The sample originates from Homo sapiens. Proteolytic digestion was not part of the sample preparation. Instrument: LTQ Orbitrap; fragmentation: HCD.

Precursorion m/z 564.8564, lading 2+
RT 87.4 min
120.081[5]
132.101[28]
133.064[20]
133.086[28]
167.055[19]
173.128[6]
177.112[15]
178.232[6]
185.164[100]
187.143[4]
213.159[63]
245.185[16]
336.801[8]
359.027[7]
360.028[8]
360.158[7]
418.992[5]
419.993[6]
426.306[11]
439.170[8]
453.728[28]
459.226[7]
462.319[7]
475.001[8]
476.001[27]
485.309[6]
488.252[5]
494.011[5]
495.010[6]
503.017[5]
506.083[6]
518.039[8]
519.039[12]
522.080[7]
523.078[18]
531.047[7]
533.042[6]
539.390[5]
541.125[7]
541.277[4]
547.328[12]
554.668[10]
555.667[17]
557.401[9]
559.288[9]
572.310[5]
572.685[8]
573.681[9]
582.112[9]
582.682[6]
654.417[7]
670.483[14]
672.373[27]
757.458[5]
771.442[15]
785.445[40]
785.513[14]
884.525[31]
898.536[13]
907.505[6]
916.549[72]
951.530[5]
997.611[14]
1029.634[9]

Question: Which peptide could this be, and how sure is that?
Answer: VLMDLKALLL, 99%

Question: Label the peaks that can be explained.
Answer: 132.101 -> y1; 185.164 -> a2; 213.159 -> b2; 245.185 -> y2; 360.158 -> LMD internal; 426.306 -> LKAL internal; 459.226 -> b4; 488.252 -> MDLK internal; 557.401 -> y5; 572.310 -> b5; 670.483 -> y6; 771.442 -> b7; 785.513 -> y7; 884.525 -> b8; 898.536 -> y8-18; 916.549 -> y8; 997.611 -> b9; 1029.634 -> y9

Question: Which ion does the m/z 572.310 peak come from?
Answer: What appears at m/z 572.310 is b5, namely the first 5 residues (VLMDL), charge 1+.